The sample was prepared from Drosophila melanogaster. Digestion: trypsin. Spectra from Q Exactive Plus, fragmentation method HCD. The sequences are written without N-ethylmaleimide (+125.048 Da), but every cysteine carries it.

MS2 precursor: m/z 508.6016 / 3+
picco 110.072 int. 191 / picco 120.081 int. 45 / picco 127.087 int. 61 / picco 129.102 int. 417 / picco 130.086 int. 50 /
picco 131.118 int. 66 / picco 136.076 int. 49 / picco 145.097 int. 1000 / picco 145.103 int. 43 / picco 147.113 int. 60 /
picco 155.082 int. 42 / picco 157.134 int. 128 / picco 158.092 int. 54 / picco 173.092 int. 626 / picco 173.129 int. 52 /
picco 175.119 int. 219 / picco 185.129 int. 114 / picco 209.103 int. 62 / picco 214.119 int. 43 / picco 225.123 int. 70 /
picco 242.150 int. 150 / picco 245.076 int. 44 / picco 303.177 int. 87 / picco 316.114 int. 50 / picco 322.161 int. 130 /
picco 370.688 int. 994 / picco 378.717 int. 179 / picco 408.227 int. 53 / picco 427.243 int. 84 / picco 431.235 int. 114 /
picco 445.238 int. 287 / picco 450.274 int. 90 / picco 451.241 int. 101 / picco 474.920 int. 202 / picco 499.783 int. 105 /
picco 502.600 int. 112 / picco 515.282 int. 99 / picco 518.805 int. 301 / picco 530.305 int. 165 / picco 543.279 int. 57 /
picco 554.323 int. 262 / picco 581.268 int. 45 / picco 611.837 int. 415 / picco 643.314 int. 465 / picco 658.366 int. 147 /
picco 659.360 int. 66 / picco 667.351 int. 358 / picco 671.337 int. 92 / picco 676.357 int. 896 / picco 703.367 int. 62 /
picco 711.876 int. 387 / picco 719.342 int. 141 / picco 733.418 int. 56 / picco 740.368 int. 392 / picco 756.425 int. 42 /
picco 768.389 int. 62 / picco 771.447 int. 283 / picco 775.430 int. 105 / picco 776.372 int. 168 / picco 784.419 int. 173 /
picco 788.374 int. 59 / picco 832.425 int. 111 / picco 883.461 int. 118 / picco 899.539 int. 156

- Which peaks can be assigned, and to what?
    175.119 y1
  303.177 y2
  530.305 y4
  658.366 y5
  771.447 y6
  899.539 y7
  450.274 y7^2
  518.805 y8^2
  554.323 y9^2
  611.837 y10^2
  408.227 y10^3
  676.357 y11^2
  451.241 y11^3
  711.876 y12^2
  474.920 y12^3
  173.092 b2
  158.092 y1-NH3
  667.351 y11-H2O^2
  703.367 y12-NH3^2
  155.082 b2-H2O
  145.097 a2
  502.600 parent-H2O^3
  209.103 int. AH
  242.150 int. LQ
  245.076 int. ED
  316.114 int. AED
  110.072 imm. H

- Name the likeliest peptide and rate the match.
  1. TAEDAHKLQNIQR (confidence 99%)